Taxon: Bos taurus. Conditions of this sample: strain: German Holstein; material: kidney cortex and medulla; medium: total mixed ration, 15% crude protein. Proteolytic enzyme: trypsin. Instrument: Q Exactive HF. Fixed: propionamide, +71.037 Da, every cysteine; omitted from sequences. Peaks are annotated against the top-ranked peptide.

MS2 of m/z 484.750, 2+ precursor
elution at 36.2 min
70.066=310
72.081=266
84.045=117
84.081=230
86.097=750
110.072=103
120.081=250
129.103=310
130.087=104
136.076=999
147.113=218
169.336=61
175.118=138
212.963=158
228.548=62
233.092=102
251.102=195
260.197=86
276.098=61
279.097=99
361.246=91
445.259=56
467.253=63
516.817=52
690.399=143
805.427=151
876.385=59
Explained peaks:
147.11	y(1) +K
260.20	y(2) +L
361.25	y(3) +T
690.40	y(6) +SLE
805.43	y(7) +D
279.10	b(2) +YD
129.10	y(1)-H2O
130.09	y(1)-NH3
251.10	a(2)
84.05	immonium E-H2O
84.08	immonium K-NH3
86.10	immonium L/I
136.08	immonium Y
Ranking:
#1 YDSLETLK (confidence 99%)
Modifications: none
Bonds covered: 5 of 7
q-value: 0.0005
Source protein: Ectonucleotide pyrophosphatase/phosphodiesterase family member 1 (ENPP1, F1MNS5)
Position in protein: 806-813
Observed mass: 967.485 Da